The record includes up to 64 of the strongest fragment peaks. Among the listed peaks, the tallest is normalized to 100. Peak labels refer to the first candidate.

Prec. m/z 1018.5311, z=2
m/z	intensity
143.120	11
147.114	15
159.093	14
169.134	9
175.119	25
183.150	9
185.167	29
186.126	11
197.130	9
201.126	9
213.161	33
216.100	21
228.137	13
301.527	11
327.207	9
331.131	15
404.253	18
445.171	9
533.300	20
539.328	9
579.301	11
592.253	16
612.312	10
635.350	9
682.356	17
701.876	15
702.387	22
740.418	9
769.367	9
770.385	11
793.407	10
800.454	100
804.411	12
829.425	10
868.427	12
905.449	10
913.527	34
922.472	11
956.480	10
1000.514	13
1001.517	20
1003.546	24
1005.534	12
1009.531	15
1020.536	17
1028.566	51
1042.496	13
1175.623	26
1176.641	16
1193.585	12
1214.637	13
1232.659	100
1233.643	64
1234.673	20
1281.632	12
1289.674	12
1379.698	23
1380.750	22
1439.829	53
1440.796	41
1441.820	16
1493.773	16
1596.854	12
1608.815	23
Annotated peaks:
404.253,y4
533.300,y5 +E
800.454,y8 +PAV
1028.566,y10 +DL
1175.623,y11 +F
1232.659,y12 +G
1493.773,y14 +NF
1608.815,y15 +D
213.161,b2 +LV
143.120,y1-18
1214.637,y12-18
185.167,a2
1009.531,parent-18^2+
445.171,int(SQDN)
Top candidate: LVSQDNFGFDLPAVEAATK(me)
Conf.: 50%
Competing matches: LVSQDNFGFDLPAVE(me)AATK (10%); something else (40%)
Precursor neutral mass: 2035.048 Da

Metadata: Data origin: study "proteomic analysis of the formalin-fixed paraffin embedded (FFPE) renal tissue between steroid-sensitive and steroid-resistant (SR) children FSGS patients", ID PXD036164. Derived from Homo sapiens. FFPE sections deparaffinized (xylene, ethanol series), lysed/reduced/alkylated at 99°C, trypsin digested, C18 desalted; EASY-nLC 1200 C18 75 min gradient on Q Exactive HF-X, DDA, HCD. Recorded for this sample: material: kidney biopsy, formalin-fixed paraffin-embedded; clinical group: focal segmental glomerulosclerosis (children). The peptides come from proteins digested with trypsin. Fragmentation method: HCD.